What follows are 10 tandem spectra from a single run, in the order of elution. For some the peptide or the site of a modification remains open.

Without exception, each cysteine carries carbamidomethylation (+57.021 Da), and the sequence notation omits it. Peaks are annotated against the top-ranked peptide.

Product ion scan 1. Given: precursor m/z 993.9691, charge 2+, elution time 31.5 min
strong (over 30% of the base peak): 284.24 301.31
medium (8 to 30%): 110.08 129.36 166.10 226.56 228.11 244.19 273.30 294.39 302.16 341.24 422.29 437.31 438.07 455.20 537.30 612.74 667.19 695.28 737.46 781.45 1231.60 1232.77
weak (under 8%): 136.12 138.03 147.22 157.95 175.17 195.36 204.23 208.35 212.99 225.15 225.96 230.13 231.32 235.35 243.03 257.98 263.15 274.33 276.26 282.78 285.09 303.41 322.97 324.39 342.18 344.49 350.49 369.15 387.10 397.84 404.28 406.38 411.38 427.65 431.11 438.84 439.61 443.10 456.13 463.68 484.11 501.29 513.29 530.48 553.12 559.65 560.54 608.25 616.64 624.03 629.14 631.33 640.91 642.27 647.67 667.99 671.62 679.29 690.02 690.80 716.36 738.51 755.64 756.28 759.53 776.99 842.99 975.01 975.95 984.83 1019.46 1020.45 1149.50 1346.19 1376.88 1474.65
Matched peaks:
ion	m/z
b2	301.31
y11	1231.60
y13 2+ or b6-H2O	737.46
y3	422.29
immonium H	110.08
y11 M+1	1232.77
y4	537.30
y6	679.29
y5	608.25
b4	513.29
y2-H2O	276.26
y9	1019.46
y1	147.22
y9 M+1	1020.45
y3-H2O	404.28
Peptide: YHPDKNPDNPEAADKFK at M+1
Match confidence: probable, 85%

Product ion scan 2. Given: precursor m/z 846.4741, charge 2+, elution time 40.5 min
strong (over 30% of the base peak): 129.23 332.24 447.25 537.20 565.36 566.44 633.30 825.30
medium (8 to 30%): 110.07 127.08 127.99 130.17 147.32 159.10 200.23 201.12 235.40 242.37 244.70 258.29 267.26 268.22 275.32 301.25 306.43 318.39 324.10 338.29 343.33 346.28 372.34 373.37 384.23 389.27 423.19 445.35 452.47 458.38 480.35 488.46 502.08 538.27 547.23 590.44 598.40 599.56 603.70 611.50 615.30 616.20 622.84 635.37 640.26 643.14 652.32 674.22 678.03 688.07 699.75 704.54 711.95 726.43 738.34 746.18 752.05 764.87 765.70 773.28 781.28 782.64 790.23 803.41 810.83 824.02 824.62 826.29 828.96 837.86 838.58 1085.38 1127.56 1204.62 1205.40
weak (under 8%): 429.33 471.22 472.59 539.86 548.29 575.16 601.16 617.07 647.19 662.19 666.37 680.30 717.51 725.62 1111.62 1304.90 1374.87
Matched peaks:
ion	m/z
b5	565.36
y1-H2O	129.23
y12 2+	633.30
b5 M+1	566.44
y1	147.32
y2	318.39
y3	389.27
y15 2+	790.23
prec-H2O 2+	837.86
b2	242.37
immonium H	110.07
y3-NH3	372.34
b12	1204.62
y4	488.46
y11	1127.56
y2-NH3	301.25
y4-NH3	471.22
b14	1374.87
Peptide: IKGEHPGLSIGDVAK[Carbamyl]K
Match confidence: probable, 85%

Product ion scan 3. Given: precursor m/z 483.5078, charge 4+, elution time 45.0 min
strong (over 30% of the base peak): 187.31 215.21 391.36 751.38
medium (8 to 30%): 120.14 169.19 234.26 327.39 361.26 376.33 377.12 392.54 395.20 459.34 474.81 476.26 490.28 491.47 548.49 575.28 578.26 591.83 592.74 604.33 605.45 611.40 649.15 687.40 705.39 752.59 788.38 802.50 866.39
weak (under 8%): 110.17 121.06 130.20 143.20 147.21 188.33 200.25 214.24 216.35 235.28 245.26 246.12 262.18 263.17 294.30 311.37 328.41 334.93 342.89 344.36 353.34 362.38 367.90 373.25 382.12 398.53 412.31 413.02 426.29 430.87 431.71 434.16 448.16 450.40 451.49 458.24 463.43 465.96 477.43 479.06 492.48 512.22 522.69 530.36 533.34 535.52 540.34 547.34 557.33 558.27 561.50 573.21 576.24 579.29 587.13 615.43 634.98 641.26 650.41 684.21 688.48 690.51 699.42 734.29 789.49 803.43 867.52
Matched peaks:
ion	m/z
b2	215.21
a2	187.31
y12 2+	591.83
y8	788.38
y15 2+	705.39
y11 2+	548.49
y12 3+ or y8 2+	395.20
y17 2+	802.50
y6	578.26
immonium H	110.17
y8 M+1	789.49
b7	650.41
Peptide: VN[Deamidated]IHGGAVSLGHPIGMSGAR
Match confidence: possible, 60%
Alternatives: VNIHGGAVSLGHPIGMSGAR at M+1, unlikely, 30%

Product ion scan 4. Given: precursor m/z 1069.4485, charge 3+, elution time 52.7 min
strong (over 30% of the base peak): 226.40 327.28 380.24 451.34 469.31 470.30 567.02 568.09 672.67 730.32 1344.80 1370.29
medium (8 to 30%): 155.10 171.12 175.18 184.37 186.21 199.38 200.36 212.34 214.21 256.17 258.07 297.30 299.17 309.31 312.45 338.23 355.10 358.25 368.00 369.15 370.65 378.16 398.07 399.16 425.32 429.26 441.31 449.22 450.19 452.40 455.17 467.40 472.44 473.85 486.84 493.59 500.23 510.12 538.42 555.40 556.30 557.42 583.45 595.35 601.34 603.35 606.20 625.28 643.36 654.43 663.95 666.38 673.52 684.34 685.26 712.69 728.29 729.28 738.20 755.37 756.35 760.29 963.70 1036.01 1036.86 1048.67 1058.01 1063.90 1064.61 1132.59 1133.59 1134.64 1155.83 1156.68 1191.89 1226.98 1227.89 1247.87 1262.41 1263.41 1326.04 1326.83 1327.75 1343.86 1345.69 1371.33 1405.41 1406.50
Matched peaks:
ion	m/z
y9 2+	567.02
b4	327.28
b5-H2O	380.24
b6	469.31
b6-H2O	451.34
y11	1344.80
y5	730.32
y4	601.34
b3	256.17
y9	1132.59
y27 2+	1405.41
y1	175.18
y11 M+1	1345.69
b9	684.34
a6	441.31
b10	755.37
b7	556.30
b16 2+	643.36
b9-H2O	666.38
y25 2+	1326.04
b6-H2O M+1	452.40
b9 M+1	685.26
b8-H2O	595.35
b10 M+1	756.35
Peptide: TPGAAASGAAAASEDGSCGCLPN[Deamidated]PGTFEECHR
Match confidence: probable, 90%

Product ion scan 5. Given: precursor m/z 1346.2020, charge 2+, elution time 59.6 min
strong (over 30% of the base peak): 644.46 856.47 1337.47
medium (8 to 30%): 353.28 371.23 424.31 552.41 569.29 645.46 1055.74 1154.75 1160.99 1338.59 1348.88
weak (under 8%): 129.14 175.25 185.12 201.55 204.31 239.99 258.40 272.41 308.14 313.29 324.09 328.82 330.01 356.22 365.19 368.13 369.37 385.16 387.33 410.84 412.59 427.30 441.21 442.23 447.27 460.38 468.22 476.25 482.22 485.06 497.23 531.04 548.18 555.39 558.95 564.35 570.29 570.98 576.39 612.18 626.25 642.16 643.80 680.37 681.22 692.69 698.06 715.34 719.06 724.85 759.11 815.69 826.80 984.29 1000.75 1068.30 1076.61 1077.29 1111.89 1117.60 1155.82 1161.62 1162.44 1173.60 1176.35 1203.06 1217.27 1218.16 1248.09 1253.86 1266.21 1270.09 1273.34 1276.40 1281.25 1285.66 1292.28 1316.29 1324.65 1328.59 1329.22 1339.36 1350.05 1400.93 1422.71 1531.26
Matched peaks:
ion	m/z
y8	856.47
y6	644.46
y6 M+1	645.46
y10	1055.74
y11	1154.75
y21 2+	1160.99
b3-H2O	353.28
b4-H2O	424.31
b3	371.23
b5-H2O	552.41
b4	442.23
y1	175.25
y13	1400.93
b10	1161.62
y11 M+1	1155.82
b10 M+1	1162.44
b6-H2O	680.37
Peptide: EQLAQQQVHVEMDVAKPDLTAALR at M+1
Match confidence: confident, 98%

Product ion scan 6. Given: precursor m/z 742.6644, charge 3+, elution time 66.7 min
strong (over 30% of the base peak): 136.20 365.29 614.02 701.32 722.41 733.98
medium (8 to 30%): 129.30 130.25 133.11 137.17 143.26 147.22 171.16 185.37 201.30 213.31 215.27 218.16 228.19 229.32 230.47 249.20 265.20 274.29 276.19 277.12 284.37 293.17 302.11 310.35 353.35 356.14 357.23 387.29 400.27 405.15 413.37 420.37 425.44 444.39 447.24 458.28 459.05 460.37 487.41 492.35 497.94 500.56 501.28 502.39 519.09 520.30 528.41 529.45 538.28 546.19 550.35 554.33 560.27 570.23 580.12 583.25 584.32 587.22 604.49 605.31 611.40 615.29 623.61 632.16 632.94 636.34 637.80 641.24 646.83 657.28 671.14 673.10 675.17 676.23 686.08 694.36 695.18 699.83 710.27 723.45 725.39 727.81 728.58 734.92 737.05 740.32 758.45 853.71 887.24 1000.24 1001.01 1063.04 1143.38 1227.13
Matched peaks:
ion	m/z
immonium Y	136.20
b5	701.32
y3	365.29
y10 2+	614.02
y4	528.41
b6-H2O	740.32
y1	147.22
b2 2+	143.26
b3	400.27
y2	218.16
b10 2+	646.83
b7 2+	444.39
y4 M+1	529.45
b6	758.45
Peptide: RQDWDGELYEN[Deamidated]GSFYFAK
Match confidence: probable, 90%

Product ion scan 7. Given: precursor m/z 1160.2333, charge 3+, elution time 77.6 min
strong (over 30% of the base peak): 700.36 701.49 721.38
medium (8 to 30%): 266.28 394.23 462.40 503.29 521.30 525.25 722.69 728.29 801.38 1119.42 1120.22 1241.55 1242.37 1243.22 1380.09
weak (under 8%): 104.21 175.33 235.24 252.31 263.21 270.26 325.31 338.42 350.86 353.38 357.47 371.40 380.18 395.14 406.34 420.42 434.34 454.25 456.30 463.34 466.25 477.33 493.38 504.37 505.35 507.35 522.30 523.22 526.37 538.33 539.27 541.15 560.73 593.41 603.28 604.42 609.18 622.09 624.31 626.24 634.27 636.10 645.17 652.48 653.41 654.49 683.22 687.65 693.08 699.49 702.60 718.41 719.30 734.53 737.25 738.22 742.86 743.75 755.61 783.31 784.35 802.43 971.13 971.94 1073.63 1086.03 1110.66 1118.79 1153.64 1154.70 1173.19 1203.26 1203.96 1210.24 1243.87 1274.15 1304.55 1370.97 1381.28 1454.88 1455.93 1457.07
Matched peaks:
ion	m/z
y6	700.36
b8	721.38
y6 M+1	701.49
y14 2+	728.29
y7	801.38
b6	525.25
b14	1241.55
y22 2+	1119.42
y7 M+1	802.43
y5	603.28
y23 2+	1154.70
y24 2+	1203.26
b12	1073.63
y14	1454.88
b5	454.25
y5 M+1	604.42
Peptide: GAMPPAPVPPGTPAPPGPATMMPDGTLGLTPPTTER at M+1
Match confidence: unlikely, 15%
Alternatives: GAMPPAPVPPGTPAPPGPATMMPDGTLGLTPPTTER[Deamidated], unlikely, 10%

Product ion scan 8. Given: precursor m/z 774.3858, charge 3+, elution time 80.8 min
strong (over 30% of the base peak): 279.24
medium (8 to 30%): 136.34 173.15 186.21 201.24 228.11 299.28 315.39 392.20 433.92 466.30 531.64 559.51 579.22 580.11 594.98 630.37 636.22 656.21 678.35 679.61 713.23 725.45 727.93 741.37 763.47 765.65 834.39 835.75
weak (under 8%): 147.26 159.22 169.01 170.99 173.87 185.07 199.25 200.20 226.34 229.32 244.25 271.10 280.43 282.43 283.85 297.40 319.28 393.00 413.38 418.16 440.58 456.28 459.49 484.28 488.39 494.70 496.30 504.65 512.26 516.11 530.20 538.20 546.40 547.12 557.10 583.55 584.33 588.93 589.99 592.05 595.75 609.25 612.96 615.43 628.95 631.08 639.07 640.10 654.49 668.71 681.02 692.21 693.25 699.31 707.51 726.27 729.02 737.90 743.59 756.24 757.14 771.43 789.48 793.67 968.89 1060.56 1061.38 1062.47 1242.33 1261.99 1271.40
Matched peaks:
ion	m/z
a2	173.15
b3	315.39
b2	201.24
y5	579.22
y10 2+	531.64
b6	656.21
y7	763.47
y8	834.39
b11 2+	559.51
b12 2+	594.98
immonium Y	136.34
b13 2+	630.37
y4	466.30
y3	319.28
y1	147.26
Peptide: SINPDEAVAYGAAVQAAILM[Oxidation]GDK at M+1
Match confidence: possible, 55%
Alternatives: SINPDEAVAYGAAVQ[Deamidated]AAILM[Oxidation]GDK, unlikely, 35%

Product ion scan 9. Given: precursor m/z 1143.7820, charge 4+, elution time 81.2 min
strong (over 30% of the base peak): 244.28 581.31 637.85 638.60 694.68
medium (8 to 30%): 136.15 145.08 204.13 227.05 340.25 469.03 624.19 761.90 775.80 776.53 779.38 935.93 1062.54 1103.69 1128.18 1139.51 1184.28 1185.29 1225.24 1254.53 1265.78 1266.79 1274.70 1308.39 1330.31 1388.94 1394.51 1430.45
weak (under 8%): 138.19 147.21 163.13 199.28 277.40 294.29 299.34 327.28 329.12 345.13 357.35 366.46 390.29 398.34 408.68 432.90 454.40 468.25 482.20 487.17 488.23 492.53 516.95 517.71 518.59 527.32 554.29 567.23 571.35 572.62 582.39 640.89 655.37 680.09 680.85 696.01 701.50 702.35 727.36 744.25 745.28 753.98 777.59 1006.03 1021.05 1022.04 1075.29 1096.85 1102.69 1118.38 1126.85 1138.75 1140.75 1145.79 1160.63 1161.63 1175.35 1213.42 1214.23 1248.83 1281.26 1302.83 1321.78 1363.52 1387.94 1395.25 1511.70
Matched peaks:
ion	m/z
b11 2+	694.68
b10 2+	637.85
b9 2+	581.31
y2	244.28
y20 2+	1184.28
y21 2+	1265.78
b12 2+	775.80
y22 2+	1330.31
immonium Y	136.15
y24 2+	1430.45
b17 2+	1103.69
prec-H2O 4+	1139.51
y2-NH3	227.05
b19 2+	1225.24
y23 2+	1394.51
b22 2+	1388.94
y18 2+ or y26 3+	1062.54
b10	1274.70
b2	294.29
b5	701.50
y3-H2O	327.28
y3	345.13
b9	1161.63
b18 2+	1160.63
b4	554.29
y1	147.21
y25 2+	1511.70
Peptide: RHPYFYAPELLYYAEQ[Deamidated]YNEILTQCCAEADKESCLTPK
Match confidence: likely, 75%
Alternatives: RHPYFYAPELLYYAEQYN[Deamidated]EILTQCCAEADKESCLTPK, unlikely, 15%; RHPYFYAPELLYYAEQYNEILTQCCAEADKESCLTPK at M+1, unlikely, 5%

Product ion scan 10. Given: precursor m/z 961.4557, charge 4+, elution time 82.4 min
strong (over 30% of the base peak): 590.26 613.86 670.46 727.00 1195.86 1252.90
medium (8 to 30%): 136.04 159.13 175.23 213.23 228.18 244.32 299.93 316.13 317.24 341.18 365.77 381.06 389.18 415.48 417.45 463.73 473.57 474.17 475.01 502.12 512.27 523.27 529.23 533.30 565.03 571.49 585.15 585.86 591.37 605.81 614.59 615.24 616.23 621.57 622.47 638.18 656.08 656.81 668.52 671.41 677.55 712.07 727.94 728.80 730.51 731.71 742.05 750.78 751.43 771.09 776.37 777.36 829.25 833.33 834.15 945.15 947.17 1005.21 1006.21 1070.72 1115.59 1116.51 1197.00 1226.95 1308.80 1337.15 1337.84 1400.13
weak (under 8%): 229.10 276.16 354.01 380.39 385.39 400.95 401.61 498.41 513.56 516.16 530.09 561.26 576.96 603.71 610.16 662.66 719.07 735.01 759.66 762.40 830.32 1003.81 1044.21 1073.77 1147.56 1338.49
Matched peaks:
ion	m/z
y20 2+	1195.86
b11 2+	613.86
b12 2+	670.46
y5	590.26
b13 2+	727.00
b5	615.24
b7 or y21-H2O 3+	829.25
b7 2+	415.48
y7	833.33
immonium W	159.13
y6	776.37
y1	175.23
b18 2+	1070.72
b6	730.51
y4	533.30
y22 2+	1308.80
y7 M+1	834.15
y19 2+	1115.59
b5 M+1	616.23
y7 2+ or b3	417.45
y16 2+	945.15
y9 2+	523.27
b8 2+	463.73
y23 2+	1337.15
y5 M+1	591.37
b6 2+	365.77
y4-NH3	516.16
Peptide: IM[Oxidation]RPTDVPDQGLLCDLLWSDPDKDVLGWGENDR at M+1
Match confidence: likely, 70%
Alternatives: IM[Oxidation]RPTDVPDQ[Deamidated]GLLCDLLWSDPDKDVLGWGENDR, unlikely, 5%

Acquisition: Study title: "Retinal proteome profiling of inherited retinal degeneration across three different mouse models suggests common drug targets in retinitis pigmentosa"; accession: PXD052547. Species sampled: Mus musculus. The study profiles the retinal proteome of three inherited retinal degeneration mouse models (rd10, RhoP23H/WT and Rpe65 knockout) against age- and sex-matched wild-type mice to find shared disease pathways and drug targets in retinitis pigmentosa. Cohorts were raised at two institutions and measured in three facilities with data-dependent or data-independent acquisition. The runs here are P23H heterozygous retinas from one data-dependent acquisition cohort. Experimental condition: material: retina; genotype: RhoP23H/WT heterozygous; health: retinitis pigmentosa model (autosomal dominant). Cleaved with trypsin. The peptide ions were fragmented by HCD; the mass spectrometer was Orbitrap Fusion Lumos. Fragment m/z values are accurate only to about 0.5.